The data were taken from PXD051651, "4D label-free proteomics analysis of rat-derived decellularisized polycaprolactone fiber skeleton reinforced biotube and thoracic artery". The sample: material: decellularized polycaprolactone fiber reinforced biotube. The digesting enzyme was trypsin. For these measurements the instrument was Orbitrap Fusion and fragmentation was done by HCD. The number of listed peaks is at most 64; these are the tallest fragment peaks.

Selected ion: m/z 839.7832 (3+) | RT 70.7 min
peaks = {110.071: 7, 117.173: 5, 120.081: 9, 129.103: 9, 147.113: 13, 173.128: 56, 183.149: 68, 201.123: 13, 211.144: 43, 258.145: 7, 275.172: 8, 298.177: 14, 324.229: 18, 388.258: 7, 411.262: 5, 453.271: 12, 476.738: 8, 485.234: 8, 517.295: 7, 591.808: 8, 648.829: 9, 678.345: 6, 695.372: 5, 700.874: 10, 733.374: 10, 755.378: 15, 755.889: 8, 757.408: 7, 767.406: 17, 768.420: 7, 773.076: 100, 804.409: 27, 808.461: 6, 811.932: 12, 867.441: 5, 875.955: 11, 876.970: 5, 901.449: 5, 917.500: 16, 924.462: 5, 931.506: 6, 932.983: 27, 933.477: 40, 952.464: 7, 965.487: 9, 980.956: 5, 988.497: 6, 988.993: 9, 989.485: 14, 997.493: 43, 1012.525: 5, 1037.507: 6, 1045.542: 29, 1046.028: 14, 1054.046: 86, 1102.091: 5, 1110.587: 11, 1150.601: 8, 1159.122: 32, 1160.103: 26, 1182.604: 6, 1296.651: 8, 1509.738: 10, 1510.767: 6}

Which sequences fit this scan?
SLPILENQINVNHQIASEELQK (confidence 0.99)

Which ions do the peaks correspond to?
110.071 is imm. H, 129.103 is y1-H2O, 147.113 is y1, 173.128 is a2, 183.149 is internal LP-CO, 201.123 is b2, 211.144 is internal LP, 258.145 is y2-NH3, 275.172 is y2, 298.177 is b3, 324.229 is internal LPI, 388.258 is y3, 411.262 is b4, 453.271 is internal PILE, 485.234 is internal LENQ, 517.295 is y4, 591.808 is y10^2, 648.829 is y11^2, 695.372 is internal PILENQ, 733.374 is y6, 755.378 is y13^2, 773.076 is y20^3, 804.409 is y7, 811.932 is y14^2, 867.441 is y15-NH3^2, 875.955 is y15^2, 917.500 is y8, 924.462 is y16-NH3^2, 932.983 is y16^2, 933.477 is y16^2 iso1, 988.497 is y17-H2O^2, 988.993 is y17-NH3^2, 997.493 is y17^2, 1045.542 is y9, 1054.046 is y18^2, 1102.091 is y19-NH3^2, 1110.587 is y19^2, 1150.601 is y20-NH3^2, 1159.122 is y20^2, 1182.604 is y10, 1296.651 is y11, 1509.738 is y13